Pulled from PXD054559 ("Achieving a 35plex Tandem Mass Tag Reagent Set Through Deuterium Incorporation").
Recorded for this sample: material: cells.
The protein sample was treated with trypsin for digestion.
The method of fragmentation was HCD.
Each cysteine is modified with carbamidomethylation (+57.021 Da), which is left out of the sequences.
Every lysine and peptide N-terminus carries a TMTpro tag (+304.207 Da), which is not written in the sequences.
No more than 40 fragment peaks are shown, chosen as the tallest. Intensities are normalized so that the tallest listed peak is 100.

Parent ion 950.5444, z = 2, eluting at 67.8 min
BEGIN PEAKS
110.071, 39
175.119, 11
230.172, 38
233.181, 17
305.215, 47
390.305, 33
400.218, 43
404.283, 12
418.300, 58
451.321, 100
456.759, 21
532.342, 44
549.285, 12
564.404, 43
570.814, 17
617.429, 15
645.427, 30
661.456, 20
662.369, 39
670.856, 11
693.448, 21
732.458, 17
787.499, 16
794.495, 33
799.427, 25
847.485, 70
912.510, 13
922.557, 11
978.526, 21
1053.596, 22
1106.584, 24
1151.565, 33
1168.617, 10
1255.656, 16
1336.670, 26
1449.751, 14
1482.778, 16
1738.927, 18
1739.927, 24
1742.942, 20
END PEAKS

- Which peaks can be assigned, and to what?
  305.215: cleaved tag
390.305: a1
418.300: b1
451.321: y1
532.342: b2
564.404: y2
617.429: a3
645.427: b3
693.448: y3
732.458: b4
794.495: y4
847.485: b5
922.557: y5
978.526: b6
1053.596: y6
1106.584: b7
1168.617: y7
1255.656: y8
1336.670: b9
1449.751: b10
1482.778: y10

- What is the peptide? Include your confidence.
  INLSDMQTEIK
Estimated probability: 99%